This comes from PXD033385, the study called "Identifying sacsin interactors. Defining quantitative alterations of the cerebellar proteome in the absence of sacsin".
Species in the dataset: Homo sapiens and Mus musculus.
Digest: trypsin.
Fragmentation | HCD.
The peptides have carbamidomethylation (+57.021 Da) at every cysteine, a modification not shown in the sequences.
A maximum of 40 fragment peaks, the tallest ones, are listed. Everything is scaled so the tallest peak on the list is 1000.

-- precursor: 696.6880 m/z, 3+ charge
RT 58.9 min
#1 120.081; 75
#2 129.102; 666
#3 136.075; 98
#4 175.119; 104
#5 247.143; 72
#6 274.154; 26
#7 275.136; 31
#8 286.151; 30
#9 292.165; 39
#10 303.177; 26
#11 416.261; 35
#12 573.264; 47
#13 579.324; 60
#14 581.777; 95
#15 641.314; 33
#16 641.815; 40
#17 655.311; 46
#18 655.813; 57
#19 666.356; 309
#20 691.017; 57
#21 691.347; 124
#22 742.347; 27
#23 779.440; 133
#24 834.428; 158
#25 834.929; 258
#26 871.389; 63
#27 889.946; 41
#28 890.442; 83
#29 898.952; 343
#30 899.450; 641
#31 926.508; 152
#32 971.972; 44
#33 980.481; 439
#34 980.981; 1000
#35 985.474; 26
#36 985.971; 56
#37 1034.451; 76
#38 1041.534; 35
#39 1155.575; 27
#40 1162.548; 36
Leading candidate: KYEGGRELNDFISYLQR
Posterior probability: 99%
Lower-ranked matches: n/a
Mods: none
Calculated monoisotopic mass: 2087.0436 Da
Error: -0.7 ppm
Intensity explained: 81%
Protein's organism: Mus musculus
Neutral mass: 2087.042 Da
Order not fixed by the main ion series: G4-R6, E7-L8
Labelled peaks:
120.081,Imm-F
136.075,Imm-Y
175.119,y1
274.154,b2-H2O
275.136,b2-NH3
286.151,y2-NH3
292.165,b2
303.177,y2
416.261,y3
573.264,b10-NH3^2+
579.324,y4
581.777,b10^2+
655.311,b11^2+
655.813,b11^2+ iso1
666.356,y5
691.017,p-NH3^3+
691.347,b6
779.440,y6
834.428,y14^2+
834.929,y14^2+ iso1
889.946,y15-H2O^2+
890.442,y15-NH3^2+
898.952,y15^2+
899.450,y15^2+ iso1
926.508,y7
971.972,y16-NH3^2+
980.481,y16^2+
980.981,y16^2+ iso1
1041.534,y8
1155.575,y9
1162.548,b10